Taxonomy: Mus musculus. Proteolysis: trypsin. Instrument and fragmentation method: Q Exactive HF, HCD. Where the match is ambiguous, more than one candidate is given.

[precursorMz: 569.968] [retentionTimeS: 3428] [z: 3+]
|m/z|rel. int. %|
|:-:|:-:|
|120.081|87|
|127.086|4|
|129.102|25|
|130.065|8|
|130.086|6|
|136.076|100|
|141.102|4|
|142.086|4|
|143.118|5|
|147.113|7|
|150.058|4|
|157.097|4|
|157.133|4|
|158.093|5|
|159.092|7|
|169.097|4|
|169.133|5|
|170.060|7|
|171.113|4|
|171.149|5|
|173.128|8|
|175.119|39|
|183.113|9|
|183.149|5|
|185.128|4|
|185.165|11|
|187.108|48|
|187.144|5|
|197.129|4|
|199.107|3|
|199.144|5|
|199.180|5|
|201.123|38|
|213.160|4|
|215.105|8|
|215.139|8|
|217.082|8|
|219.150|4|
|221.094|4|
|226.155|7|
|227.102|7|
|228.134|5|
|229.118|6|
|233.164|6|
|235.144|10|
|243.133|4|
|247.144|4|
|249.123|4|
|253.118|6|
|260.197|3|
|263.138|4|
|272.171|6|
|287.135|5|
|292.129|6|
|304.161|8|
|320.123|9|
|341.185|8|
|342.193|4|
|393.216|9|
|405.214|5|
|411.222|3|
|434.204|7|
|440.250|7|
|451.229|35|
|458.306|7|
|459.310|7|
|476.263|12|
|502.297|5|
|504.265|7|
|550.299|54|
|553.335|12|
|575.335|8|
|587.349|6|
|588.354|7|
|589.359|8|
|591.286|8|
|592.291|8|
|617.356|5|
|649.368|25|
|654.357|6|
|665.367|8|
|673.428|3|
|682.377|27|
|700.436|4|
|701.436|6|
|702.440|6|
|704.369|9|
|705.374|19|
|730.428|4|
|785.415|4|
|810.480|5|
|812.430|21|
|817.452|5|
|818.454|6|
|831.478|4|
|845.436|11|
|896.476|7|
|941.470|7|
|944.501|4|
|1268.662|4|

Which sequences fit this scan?
1) DVPKDVLEYVVFER: high

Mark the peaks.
{"120.081": "imm F", "136.076": "imm Y", "158.093": "y1-NH3+", "169.133": "internal VP-CO", "171.149": "internal VV-CO", "175.119": "y1+", "185.165": "internal VL-CO", "187.108": "a2+", "197.129": "internal VP", "199.144": "internal VV", "213.160": "internal VL", "215.105": "b2+", "215.139": "internal LE-CO", "219.150": "internal VF-CO", "226.155": "internal PK", "235.144": "internal YV-CO", "243.133": "internal LE", "247.144": "internal VF", "263.138": "internal YV", "287.135": "y2-NH3+", "304.161": "y2+", "434.204": "y3-NH3+", "440.250": "b4+", "451.229": "y3+", "550.299": "y4+", "553.335": "internal PKDVL", "649.368": "y5+", "682.377": "internal PKDVLE", "812.430": "y6+", "896.476": "b8+", "941.470": "y7+", "1268.662": "y10+"}

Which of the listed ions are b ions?
b2, b4 and b8.

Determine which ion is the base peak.
The annotation at m/z 136.076 is imm Y, which stands for the immonium ion of tyrosine.